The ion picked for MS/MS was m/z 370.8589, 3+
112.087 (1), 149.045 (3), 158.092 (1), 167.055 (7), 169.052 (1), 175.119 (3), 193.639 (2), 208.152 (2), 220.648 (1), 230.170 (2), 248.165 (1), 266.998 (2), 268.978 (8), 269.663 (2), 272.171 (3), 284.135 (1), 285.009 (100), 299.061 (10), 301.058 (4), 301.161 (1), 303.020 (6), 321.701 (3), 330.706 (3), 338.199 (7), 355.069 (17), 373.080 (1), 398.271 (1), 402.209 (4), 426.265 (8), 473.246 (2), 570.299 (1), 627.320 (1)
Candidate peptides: {"(tmt)-RGPATGS(ph)R": "70%", "(tmt)-RGPAT(ph)GSR": "20%"}
Too few site-determining ions to place the modification firmly.
Observed mass: 1109.555 Da
Peaks accounted for (first sequence): 175.119 -> y1; 193.639 -> b1++; 158.092 -> y1-NH3; 301.161 -> y3-H3PO4; 402.209 -> y4-H3PO4; 473.246 -> y5-H3PO4; 570.299 -> y6-H3PO4; 627.320 -> y7-H3PO4; 426.265 -> b2-NH3; 338.199 -> precursor-H3PO4+++; 112.087 -> Imm-R-NH3; 230.170 -> cleaved tag

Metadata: Sample source (organism): Chlamydomonas reinhardtii. Experimental condition: method: TMT 6-plex, Q Exactive Plus. Digestion enzyme: trypsin. Fragmented by HCD.